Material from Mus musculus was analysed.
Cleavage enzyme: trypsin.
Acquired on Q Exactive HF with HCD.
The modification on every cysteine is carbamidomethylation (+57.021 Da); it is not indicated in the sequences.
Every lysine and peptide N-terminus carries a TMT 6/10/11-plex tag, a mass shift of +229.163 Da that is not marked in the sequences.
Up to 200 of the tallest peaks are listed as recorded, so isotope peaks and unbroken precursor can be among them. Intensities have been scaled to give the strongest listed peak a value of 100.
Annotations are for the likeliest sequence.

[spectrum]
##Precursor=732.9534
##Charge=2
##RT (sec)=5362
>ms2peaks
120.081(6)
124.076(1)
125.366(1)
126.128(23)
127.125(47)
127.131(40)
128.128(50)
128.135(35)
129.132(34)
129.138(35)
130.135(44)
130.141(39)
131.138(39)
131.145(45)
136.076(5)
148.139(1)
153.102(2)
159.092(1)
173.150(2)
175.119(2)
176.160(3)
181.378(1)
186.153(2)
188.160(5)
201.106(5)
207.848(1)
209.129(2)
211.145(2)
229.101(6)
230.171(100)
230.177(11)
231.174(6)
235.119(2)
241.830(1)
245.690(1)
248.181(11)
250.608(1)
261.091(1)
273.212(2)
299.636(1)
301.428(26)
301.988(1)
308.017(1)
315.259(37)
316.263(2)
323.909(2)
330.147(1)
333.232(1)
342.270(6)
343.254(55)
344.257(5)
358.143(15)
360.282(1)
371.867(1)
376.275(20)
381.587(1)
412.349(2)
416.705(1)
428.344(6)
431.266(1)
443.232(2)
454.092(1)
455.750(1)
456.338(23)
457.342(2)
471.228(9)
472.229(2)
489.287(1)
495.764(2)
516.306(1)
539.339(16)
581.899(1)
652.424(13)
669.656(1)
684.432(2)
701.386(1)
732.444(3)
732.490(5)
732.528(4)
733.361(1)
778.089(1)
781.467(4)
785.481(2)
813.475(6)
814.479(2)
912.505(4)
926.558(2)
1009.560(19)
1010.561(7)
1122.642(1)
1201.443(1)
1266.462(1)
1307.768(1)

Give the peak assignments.
tag reporter (126.128) | tag reporter (127.125) | tag reporter (127.131) | tag reporter (128.128) | tag reporter (128.135) | tag reporter (129.132) | tag reporter (129.138) | tag reporter (130.135) | tag reporter (130.141) | tag reporter (131.138) | tag reporter (131.145) | imm Y (136.076) | internal PM-CO (201.106) | internal LP (211.145) | internal PM (229.101) | tag ion (230.171) | tag ion iso1 (231.174) | internal ME (261.091) | a1 (315.259) | a1 iso1 (316.263) | b1 (343.254) | b1 iso1 (344.257) | internal PME (358.143) | y1 (376.275) | a2 (428.344) | b2 (456.338) | b2 iso1 (457.342) | internal LPME (471.228) | internal LPME iso1 (472.229) | y2 (539.339) | y3 (652.424) | b4 (684.432) | y4 (781.467) | a5 (785.481) | b5 (813.475) | b5 iso1 (814.479) | y5 (912.505) | b6 (926.558) | y6 (1009.560) | y6 iso1 (1010.561) | y7 (1122.642)

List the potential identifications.
ILPMELYK
Conf.: high

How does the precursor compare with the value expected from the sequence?
A theoretical m/z of 732.9487 puts the error at +6.5 ppm.

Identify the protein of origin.
Ras/Rap GTPase-activating protein SynGAP (Syngap1, F6SEU4), residues 411 to 418.

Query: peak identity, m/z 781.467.
The peak at m/z 781.467 belongs to y4, i.e. the last 4 residues (ELYK), charge 1+.